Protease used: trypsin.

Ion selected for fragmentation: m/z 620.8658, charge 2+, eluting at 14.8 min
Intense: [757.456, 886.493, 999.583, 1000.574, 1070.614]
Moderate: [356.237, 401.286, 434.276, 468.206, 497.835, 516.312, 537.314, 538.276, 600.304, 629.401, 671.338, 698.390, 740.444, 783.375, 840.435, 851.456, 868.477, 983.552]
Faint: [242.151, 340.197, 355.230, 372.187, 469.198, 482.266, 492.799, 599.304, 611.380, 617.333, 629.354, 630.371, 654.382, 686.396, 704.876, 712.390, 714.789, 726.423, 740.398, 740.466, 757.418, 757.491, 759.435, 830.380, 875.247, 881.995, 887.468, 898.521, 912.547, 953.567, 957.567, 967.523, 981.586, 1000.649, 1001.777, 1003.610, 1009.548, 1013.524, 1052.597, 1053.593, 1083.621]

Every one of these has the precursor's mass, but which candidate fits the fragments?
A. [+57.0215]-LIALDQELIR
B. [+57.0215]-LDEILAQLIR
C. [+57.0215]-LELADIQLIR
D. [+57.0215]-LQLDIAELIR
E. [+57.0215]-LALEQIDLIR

Candidate E. Matches among the b and y ions: 5 for A, 4 for B, 6 for C, 3 for D and 10 for E.

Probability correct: 0.85
Annotated peaks:
y8 999.583
y6 757.456
y7 886.493
y9 1070.614
y4 516.312
y5 629.401
y3 401.286
y6-NH3 740.444
y7-H2O 868.477
b7 840.435
b2 242.151
y5-H2O 611.380
b3 355.230
y9-NH3 1053.593
y8-H2O 981.586
y9-H2O 1052.597